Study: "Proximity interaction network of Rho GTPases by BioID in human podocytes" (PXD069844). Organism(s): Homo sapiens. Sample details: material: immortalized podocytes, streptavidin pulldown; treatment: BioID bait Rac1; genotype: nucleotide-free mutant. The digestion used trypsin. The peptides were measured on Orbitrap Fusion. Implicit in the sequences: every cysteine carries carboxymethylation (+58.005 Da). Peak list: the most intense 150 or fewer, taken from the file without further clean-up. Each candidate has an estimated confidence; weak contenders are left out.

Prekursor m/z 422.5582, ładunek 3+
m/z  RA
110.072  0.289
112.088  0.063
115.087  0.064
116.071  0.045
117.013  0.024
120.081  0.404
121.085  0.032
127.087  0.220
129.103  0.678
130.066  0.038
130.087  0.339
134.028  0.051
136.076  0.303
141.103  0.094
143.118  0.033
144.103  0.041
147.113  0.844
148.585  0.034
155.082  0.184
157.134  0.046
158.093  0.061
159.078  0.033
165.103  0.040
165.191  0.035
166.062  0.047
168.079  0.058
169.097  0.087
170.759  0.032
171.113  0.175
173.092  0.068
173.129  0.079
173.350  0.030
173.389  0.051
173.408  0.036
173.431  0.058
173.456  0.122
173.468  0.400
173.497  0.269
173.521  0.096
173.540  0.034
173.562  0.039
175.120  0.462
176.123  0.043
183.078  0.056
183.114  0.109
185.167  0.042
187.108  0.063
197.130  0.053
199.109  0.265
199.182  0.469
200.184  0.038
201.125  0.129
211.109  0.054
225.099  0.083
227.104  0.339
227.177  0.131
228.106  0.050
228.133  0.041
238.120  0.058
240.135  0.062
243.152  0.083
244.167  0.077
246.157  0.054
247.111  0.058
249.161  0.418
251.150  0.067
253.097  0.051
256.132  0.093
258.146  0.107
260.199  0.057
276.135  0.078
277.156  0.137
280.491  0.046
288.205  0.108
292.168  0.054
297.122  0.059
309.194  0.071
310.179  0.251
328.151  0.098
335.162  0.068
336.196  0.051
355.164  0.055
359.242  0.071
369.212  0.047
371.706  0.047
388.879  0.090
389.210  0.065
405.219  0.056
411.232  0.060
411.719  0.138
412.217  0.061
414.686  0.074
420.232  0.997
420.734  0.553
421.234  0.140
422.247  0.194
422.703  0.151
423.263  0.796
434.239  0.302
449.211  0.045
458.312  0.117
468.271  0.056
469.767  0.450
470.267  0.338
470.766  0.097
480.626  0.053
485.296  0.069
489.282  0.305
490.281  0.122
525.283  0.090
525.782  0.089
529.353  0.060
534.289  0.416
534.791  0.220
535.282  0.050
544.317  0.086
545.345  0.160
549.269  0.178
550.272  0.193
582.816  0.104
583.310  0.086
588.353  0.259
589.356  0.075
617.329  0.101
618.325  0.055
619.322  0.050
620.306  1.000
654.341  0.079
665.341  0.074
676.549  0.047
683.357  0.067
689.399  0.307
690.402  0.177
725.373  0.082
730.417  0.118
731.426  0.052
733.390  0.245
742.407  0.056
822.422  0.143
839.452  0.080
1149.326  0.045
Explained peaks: 112.088 is R-NH3 immonium, 158.093 is y1-NH3, 171.113 is a2, 175.120 is y1, 176.123 is y1 M+1, 199.109 is b2, 243.152 is y4^2+, 328.151 is b3, 355.164 is PAGE internal, 371.706 is y7^2+, 388.879 is y11^3+, 389.210 is y11^3+ M+1, 411.232 is y8-H2O^2+, 411.719 is y8-NH3^2+, 412.217 is y8-NH3^2+ M+1, 420.232 is y8^2+, 420.734 is y8^2+ M+1, 421.234 is y8^2+ M+2, 468.271 is y4-NH3, 469.767 is y9^2+, 470.267 is y9^2+ M+1, 470.766 is y9^2+ M+2, 485.296 is y4, 525.283 is y10-H2O^2+, 525.782 is y10-H2O^2+ M+1, 534.289 is y10^2+, 534.791 is y10^2+ M+1, 582.816 is y11^2+, 654.341 is y6-NH3, 725.373 is y7-NH3, 742.407 is y7, 822.422 is y8-NH3, 839.452 is y8
Matches:
#1 TPEVPAGEGPRR 99%
Precursor error: +0.3 ppm
Bond coverage: 7 of 11
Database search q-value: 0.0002
Protein's organism: Homo sapiens
Likely also present: GPTVSNIR (2+), giving 155.082 is b2, 256.132 is b3, 288.205 is y2, 489.282 is y4, 588.353 is y5, 689.399 is y6